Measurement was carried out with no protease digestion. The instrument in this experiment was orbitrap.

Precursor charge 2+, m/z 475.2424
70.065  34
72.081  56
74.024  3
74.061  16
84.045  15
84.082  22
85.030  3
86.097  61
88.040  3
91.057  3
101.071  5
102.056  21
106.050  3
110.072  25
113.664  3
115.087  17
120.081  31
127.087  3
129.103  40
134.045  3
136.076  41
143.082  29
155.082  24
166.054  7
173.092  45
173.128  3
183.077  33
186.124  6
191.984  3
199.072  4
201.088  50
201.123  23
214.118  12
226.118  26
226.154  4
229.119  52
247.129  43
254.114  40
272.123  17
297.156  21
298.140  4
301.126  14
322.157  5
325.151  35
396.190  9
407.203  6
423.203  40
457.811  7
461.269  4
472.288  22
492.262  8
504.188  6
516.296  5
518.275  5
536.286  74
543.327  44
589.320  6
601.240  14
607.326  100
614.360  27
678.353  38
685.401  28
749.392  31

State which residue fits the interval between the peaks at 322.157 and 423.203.
The residue matching the gap of 101.046 is threonine (T), residue mass 101.048.

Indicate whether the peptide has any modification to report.
Yes, oxidation on M9.

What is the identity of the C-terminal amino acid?
M, that is, methionine.

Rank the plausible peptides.
EAAAALTRM[Oxidation] (prob. 99%)

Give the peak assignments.
mz,ion
166.054,y1
322.157,y2
423.203,y3
536.286,y4
607.326,y5
678.353,y6
749.392,y7
201.088,b2
272.123,b3
472.288,y4-64
518.275,y4-18
543.327,y5-64
589.320,y5-18
614.360,y6-64
685.401,y7-64
183.077,b2-18
254.114,b3-18
325.151,b4-18
396.190,b5-18
102.056,a1
173.092,a2
115.087,internal AA-28
143.082,internal AA
214.118,internal AAA
74.061,T immonium
84.045,E-18 immonium
86.097,L/I immonium

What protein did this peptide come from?
Ankyrin repeat and KH domain-containing protein 1 (ANKHD1, Q8IWZ3), residues 185 to 193 (other genes whose proteins hold it: 1).

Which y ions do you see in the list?
y1, y2, y3, y4, y5, y6 and y7.